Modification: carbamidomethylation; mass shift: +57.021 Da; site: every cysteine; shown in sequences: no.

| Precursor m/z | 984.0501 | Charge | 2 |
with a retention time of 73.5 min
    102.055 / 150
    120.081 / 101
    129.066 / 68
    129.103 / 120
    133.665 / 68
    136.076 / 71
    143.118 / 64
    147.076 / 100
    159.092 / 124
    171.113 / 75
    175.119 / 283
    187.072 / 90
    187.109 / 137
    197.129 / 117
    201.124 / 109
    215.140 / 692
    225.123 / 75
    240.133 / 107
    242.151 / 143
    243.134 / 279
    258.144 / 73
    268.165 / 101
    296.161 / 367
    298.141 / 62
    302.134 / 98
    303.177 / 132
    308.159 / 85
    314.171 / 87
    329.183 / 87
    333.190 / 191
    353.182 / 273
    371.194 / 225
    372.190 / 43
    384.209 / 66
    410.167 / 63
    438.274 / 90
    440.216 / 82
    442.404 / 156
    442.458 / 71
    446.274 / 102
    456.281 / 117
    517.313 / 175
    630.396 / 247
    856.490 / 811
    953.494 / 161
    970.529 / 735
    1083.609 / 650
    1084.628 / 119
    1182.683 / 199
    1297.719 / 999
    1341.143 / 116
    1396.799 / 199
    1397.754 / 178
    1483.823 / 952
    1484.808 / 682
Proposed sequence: EIAGISVDVLNPELAITGR (firm, 99%)
Monoisotopic mass: 1966.0735 Da
Explained intensity: 75%
Cleavages seen: 15 of 18
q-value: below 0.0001
Source protein: Alpha/beta hydrolase (FUT82_04510, A0A0B7GWL1)
Annotation:
m/z 175.12: y1
m/z 333.19: y3
m/z 446.27: y4
m/z 517.31: y5
m/z 630.40: y6
m/z 856.49: y8
m/z 970.53: y9
m/z 1083.61: y10
m/z 1182.68: y11
m/z 1297.72: y12
m/z 1396.80: y13
m/z 1483.82: y14
m/z 243.13: b2
m/z 314.17: b3
m/z 371.19: b4
m/z 953.49: y9-NH3
m/z 225.12: b2-H2O
m/z 296.16: b3-H2O
m/z 353.18: b4-H2O
m/z 102.06: a1
m/z 215.14: a2
m/z 129.07: AG internal
m/z 143.12: GI-CO internal
m/z 171.11: GI internal
m/z 187.11: SV internal
m/z 201.12: IS internal
m/z 240.13: GIS-H2O internal
m/z 242.15: IAG internal
m/z 258.14: GIS internal
m/z 302.13: SVD internal
m/z 329.18: AGIS internal

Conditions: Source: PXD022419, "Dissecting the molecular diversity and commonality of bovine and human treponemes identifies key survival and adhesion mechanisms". Sample details: material: cell pellet. Digestion enzyme: trypsin. Acquired on Q Exactive.